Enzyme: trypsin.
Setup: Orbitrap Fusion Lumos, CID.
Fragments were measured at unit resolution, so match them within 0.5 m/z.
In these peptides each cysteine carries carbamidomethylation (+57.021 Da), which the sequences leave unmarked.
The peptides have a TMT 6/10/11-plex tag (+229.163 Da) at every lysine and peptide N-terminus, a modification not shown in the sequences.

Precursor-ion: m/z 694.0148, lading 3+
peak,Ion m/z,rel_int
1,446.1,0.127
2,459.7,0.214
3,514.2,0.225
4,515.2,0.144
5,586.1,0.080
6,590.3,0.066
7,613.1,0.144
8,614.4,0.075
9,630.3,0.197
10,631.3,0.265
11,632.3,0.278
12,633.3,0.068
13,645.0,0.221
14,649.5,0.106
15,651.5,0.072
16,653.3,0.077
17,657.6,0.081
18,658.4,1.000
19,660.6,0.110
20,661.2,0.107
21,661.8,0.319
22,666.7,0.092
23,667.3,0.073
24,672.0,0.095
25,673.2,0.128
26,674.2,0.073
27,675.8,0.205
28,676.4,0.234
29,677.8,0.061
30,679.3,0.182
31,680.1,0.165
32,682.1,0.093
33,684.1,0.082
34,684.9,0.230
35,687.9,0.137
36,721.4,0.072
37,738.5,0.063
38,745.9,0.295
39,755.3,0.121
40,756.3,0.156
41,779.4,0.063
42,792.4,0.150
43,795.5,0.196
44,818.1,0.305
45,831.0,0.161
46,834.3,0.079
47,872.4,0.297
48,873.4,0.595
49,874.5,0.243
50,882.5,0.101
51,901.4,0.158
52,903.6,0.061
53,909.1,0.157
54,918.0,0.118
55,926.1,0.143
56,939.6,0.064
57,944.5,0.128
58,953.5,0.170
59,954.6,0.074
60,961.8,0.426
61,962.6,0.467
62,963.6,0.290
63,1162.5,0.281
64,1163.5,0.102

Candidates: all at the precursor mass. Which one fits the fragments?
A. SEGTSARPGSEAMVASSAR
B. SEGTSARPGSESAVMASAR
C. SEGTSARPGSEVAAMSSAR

SEGTSARPGSEAMVASSAR, listed as A. Matched b and y ions stand at 17 for A, 12 for B and 12 for C.

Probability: 0.99
Explained peaks:
873.4,y18-H2O++
818.1,y17++
745.9,b13++
1162.5,y12
645.0,b11++
795.5,b14++
953.5,b18++
831.0,b15++
901.4,b7-NH3
909.1,b17-H2O++
792.4,y8
673.2,b5-H2O
446.1,b2
918.0,b17++
1163.5,y12 iso1
882.5,y18++
674.2,b5-H2O iso1
721.4,y7
590.3,y6